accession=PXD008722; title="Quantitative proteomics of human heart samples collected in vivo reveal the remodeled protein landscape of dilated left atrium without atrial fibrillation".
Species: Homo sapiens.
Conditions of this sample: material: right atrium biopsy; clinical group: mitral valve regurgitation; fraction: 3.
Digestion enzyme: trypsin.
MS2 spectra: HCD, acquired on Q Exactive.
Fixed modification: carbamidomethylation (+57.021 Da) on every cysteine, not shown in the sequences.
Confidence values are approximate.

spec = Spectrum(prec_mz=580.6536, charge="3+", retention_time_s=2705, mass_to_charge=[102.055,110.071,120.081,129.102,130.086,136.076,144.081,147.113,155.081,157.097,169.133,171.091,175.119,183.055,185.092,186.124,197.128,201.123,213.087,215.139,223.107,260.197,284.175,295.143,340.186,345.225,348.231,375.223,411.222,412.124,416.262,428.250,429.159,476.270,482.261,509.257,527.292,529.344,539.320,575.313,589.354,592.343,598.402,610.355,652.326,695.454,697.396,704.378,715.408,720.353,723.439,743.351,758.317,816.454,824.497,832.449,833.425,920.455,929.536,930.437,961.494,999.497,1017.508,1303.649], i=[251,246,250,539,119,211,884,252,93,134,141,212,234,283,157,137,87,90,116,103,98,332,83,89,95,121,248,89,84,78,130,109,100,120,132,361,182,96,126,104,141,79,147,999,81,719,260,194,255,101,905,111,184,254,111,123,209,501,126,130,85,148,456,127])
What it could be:
1. KPLEAALPSEDLTDLK (firm, 99%)
Modified residues: none
Calculated monoisotopic mass: 1738.9353 Da
Error: +2.1 ppm
Share of listed intensity explained: 45%
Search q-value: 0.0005
Species: Homo sapiens
Stretches of unproven order: K1-A5
What each peak is: 147.113 y1; 260.197 y2; 375.223 y3; 476.270 y4; 589.354 y5; 704.378 y6; 833.425 y7; 920.455 y8; 1017.508 y9; 509.257 y9++; 539.320 b5; 610.355 b6; 723.439 b7; 129.102 y1-H2O; 130.086 y1-NH3; 999.497 y9-H2O; 592.343 b6-H2O; 340.186 internal PLE; 411.222 internal PLEA; 429.159 internal PSED; 482.261 internal PLEAA; 102.055 E immonium